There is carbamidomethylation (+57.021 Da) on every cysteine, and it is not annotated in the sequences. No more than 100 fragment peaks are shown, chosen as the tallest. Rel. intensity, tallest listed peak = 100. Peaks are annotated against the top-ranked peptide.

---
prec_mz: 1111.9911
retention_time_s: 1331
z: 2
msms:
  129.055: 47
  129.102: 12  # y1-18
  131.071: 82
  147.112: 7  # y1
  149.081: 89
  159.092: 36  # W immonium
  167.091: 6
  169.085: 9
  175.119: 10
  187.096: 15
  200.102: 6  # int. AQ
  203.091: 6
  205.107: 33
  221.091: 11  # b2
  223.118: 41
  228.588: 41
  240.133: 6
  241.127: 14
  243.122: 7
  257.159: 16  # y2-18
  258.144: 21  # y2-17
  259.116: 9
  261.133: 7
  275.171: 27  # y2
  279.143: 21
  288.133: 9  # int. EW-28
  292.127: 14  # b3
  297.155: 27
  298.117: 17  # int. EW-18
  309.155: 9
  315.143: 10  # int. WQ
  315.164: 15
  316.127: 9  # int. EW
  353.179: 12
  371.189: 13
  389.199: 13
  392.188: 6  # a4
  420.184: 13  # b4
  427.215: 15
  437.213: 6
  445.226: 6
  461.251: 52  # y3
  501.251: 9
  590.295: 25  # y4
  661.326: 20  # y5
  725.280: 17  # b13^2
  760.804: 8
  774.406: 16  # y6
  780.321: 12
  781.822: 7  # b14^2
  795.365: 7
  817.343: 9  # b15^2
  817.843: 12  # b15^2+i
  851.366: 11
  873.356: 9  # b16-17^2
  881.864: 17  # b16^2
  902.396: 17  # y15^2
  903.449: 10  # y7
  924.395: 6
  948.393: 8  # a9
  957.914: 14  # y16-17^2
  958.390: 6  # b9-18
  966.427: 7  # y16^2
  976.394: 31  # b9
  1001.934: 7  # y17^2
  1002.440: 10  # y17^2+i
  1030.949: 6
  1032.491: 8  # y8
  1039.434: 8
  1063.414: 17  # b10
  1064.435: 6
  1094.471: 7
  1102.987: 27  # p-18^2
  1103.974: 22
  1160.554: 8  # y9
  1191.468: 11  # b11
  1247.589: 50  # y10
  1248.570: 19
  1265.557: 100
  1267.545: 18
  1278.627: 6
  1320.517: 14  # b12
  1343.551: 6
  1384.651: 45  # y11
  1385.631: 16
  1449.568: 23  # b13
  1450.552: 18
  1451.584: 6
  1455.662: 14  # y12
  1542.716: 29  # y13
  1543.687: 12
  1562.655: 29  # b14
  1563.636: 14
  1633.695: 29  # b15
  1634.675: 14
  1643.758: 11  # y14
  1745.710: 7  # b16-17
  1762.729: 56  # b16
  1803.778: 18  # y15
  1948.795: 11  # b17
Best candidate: YGAQCTSAHSQEELAEWQK
Reliability: high, 99%
Theoretical neutral mass: 2221.9698 Da; Share of listed intensity explained: 51%; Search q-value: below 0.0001; Protein match: Probable helicase with zinc finger domain (HELZ, P42694); Residues: 195-213; Species: Homo sapiens; Measured neutral mass: 2221.968 Da; Stretches of unproven order: Y1-G2

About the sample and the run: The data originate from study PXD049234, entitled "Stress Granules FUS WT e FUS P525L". Sample species: Homo sapiens. Sample conditions: material: stress granule immunoprecipitate; genotype: FUS P525L; treatment: anti-GFP pull-down (GFP-G3BP1); stress: sodium arsenite 0.5 mM. The peptides result from digestion with trypsin. Instrument: Orbitrap Exploris 480 (fragmentation by HCD).